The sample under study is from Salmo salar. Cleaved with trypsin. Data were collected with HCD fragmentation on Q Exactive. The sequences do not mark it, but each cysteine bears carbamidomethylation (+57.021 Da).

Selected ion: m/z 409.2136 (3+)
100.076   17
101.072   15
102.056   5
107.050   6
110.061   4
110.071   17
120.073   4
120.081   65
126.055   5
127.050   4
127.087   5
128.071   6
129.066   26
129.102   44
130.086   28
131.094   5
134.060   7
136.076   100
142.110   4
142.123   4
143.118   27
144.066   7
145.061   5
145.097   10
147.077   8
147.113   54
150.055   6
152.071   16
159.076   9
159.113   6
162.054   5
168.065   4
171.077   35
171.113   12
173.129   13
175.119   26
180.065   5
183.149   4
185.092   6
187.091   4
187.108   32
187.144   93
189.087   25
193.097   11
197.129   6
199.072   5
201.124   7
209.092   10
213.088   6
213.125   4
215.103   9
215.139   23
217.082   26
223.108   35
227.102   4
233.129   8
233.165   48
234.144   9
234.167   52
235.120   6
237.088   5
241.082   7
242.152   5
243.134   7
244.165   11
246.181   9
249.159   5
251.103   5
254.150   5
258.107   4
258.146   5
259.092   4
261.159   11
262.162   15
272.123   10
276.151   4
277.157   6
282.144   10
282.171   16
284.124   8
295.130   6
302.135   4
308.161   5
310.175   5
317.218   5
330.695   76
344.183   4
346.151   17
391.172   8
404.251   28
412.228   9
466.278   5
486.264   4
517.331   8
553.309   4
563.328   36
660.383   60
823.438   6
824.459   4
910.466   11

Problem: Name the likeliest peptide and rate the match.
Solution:
1. TDVSYPPYKR	confident, 99%

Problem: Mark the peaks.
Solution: y1+ (175.119), y3+ (466.278), y4+ (563.328), y4++ (282.171), y5+ (660.383), y5++ (330.695), y6+ (823.438), y6++ (412.228), y7+ (910.466), b2+ (217.082), b2-H2O+ (199.072), a2+ (189.087), internal DVS-H2O (284.124), internal DVS (302.135), imm(Y) (136.076)